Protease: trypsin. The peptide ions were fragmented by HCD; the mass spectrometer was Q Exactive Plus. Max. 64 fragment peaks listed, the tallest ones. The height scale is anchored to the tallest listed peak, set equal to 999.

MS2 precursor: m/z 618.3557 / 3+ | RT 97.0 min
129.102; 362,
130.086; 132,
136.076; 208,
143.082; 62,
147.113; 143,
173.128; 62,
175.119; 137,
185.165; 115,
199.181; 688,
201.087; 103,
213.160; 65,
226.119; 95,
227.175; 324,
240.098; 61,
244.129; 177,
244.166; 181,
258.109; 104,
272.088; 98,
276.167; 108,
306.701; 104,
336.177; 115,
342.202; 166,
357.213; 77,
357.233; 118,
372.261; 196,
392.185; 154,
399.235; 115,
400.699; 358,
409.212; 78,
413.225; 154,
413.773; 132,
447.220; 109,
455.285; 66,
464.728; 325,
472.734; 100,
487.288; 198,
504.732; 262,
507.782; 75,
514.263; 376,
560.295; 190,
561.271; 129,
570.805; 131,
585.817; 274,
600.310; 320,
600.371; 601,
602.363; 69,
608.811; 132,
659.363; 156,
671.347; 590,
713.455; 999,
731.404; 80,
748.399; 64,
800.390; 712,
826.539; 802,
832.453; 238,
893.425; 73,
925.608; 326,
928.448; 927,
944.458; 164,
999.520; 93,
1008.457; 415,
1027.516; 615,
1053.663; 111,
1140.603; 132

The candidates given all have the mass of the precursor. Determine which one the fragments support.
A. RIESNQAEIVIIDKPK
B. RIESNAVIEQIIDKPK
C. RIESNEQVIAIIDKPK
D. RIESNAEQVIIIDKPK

Result: D, RIESNAEQVIIIDKPK. The b and y ions that match come to 14 for A, 13 for B, 11 for C and 23 for D.

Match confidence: very strong
Peak labels:
y6 713.455
b8 928.448
y7 826.539
b7 800.390
internal II-CO 199.181
b9 1027.516
y5 600.371
b6 671.347
b9²⁺ 514.263
y1-H2O 129.102
b7²⁺ 400.699
y8 925.608
b8²⁺ 464.728
internal II 227.175
b5 600.310
y4 487.288
y3 372.261
y2 244.166
internal DK 244.129
internal IID 342.202
b7-NH3²⁺ 392.185
y1 147.113
b10 1140.603
y7²⁺ 413.773
y1-NH3 130.086
b10²⁺ 570.805
y6²⁺ 357.233
b6²⁺ 336.177
b3 399.235
internal VI-CO 185.165
y9 1053.663
internal EQ 258.109
internal AE 201.087
a9 999.520
internal IDK 357.213
internal IIID 455.285
internal VI 213.160
internal EQ-H2O 240.098